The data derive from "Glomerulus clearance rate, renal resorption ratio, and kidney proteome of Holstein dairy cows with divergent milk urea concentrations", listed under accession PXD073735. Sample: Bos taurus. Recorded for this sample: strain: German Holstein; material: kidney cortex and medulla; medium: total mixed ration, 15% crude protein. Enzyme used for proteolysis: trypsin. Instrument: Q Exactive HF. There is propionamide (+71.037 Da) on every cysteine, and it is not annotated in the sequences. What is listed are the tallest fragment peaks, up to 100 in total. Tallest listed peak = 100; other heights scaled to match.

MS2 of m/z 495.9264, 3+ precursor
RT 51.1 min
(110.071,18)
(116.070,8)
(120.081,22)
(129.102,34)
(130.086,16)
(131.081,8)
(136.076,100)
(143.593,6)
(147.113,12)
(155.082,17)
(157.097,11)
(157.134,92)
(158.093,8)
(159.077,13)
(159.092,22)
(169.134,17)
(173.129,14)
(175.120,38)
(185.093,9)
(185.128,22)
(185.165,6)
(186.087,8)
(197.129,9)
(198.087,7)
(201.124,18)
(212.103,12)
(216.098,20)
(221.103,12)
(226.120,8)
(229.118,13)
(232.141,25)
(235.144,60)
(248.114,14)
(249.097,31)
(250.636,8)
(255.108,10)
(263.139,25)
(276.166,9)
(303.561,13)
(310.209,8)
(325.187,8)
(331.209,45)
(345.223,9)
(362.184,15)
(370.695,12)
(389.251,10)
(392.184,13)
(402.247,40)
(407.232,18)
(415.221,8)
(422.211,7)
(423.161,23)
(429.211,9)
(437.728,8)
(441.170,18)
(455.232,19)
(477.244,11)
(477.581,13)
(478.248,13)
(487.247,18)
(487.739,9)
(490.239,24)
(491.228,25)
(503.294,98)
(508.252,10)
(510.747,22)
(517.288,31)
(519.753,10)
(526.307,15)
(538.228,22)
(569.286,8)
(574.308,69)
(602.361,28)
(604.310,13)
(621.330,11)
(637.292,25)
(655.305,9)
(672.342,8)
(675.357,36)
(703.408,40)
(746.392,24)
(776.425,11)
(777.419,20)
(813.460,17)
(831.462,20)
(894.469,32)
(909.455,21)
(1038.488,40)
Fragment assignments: y1 +R 175.120, y3 +GL 345.223, y4 +G 402.247, y5 +T 503.294, y6 +V 602.361, y7 +T 703.408, y8 +Q 831.462, b3 +GGT 216.098, b8 655.305, y1-NH3 158.093, y8-H2O 813.460, y8-H2O++ 407.232, b3-H2O 198.087, b4-H2O 255.108, b6-H2O 441.170, b7-H2O 538.228, b8-H2O 637.292, internal-PVQ 325.187
Top hit: GGTGADPVQTVTGGLR
Match probability: 99%
Alternative assignments: none
Modified residues: none
Formula: C61H104N20O23
Calculated monoisotopic mass: 1484.7583 Da
Matched intensity: 24%
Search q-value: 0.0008
Residues whose order the peaks leave open: G1-T3, G4-V8, G14-L15
Probably mixed in: QHIEISTTGWVGR (3+), giving y2 232.141, y3 331.209, b4 508.252, y4 517.288, y5 574.308, y6 675.357